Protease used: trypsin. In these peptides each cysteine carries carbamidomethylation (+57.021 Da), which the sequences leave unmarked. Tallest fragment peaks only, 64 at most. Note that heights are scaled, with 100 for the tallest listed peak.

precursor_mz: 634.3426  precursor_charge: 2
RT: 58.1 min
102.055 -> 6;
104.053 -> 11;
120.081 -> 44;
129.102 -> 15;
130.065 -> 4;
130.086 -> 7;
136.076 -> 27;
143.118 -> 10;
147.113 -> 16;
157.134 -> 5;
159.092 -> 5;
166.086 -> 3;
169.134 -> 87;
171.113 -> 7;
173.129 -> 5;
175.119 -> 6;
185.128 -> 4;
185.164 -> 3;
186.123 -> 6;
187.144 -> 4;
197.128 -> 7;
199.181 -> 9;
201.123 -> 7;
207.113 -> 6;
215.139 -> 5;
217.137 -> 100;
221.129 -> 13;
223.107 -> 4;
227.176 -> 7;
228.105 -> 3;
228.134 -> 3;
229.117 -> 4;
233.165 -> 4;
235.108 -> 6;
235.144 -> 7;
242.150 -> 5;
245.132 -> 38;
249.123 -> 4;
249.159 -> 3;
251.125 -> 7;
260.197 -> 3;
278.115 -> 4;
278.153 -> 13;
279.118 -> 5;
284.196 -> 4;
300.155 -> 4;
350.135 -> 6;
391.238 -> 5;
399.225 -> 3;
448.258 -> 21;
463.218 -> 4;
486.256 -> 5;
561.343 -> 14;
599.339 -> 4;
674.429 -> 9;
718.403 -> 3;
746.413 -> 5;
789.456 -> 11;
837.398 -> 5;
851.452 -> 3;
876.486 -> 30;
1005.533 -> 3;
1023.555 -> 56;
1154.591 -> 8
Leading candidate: LMFSDILGIMK
P(correct): 0.99
Chemical formula: C58H98N12O15S2
Theoretical neutral mass: 1266.6716 Da
Error: -0.8 ppm
Explained intensity: 64%
Observed mass: 1266.671 Da
Order not shown by the fragments: none
Annotation:
  147.11 y1
  278.15 y2
  391.24 y3
  448.26 y4
  561.34 y5
  674.43 y6
  789.46 y7
  876.49 y8
  1023.56 y9
  1154.59 y10
  245.13 b2
  129.10 y1-H2O
  130.09 y1-NH3
  217.14 a2
  143.12 LG-CO internal
  171.11 LG internal
  199.18 IL-CO internal
  201.12 DI-CO internal
  207.11 FS-CO internal
  227.18 IL internal
  229.12 DI internal
  235.11 FS internal
  279.12 MF internal
  284.20 ILG internal
  350.14 FSD internal
  399.23 DILG internal
  463.22 FSDI internal
  104.05 immonium M
  120.08 immonium F